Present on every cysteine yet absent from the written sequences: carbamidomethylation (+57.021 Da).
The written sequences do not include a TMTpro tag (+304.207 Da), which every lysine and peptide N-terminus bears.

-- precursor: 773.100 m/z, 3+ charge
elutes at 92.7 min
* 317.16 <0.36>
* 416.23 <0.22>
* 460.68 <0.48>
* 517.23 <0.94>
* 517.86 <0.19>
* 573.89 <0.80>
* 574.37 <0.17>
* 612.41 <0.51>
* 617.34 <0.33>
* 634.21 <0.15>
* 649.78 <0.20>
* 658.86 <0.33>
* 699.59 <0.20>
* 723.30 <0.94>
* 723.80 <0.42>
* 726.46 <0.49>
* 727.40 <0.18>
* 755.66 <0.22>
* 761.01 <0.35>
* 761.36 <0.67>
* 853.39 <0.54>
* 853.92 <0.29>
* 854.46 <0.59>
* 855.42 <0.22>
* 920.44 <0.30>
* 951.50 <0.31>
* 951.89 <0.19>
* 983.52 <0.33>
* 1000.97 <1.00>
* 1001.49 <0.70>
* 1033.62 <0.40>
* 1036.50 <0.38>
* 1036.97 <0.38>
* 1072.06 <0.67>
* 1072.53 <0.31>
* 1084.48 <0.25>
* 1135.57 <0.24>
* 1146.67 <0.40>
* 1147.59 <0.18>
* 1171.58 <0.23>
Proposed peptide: SGLNMLILSTEQNPVVAAR - 99%
Modifications: only the fixed ones; Molecular formula: C94[13C]7H174N26[15N]2O31S; Theoretical neutral mass: 2316.2796 Da; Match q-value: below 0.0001; Precursor neutral mass: 2316.278 Da; Stretches of unproven order: S1-L6, P14-V15
Explained peaks: 317.16 y3+, 416.23 y4+, 612.41 y6+, 617.34 b9++, 658.86 b10-H2O++, 699.59 y13++, 726.46 y7+, 727.40 y7+ iso1, 853.39 b13++, 854.46 y8+, 855.42 y8+ iso1, 920.44 b6+, 951.50 b15++, 983.52 y9+, 1000.97 b16++, 1033.62 b7+, 1036.97 b17++, 1072.06 b18++, 1084.48 y10+, 1146.67 b8+, 1147.59 b8+ iso1, 1171.58 y11+

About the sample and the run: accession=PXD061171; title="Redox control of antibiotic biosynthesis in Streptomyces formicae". Species of origin: Streptomyces formicae. Conditions of this sample: material: whole-cell biomass; medium: SFM agar; time: 5 days growth. Digestion: trypsin. Tandem mass spectra were obtained on Orbitrap Eclipse by means of CID fragmentation. Fragment masses are of low resolution, good to about 0.5 m/z.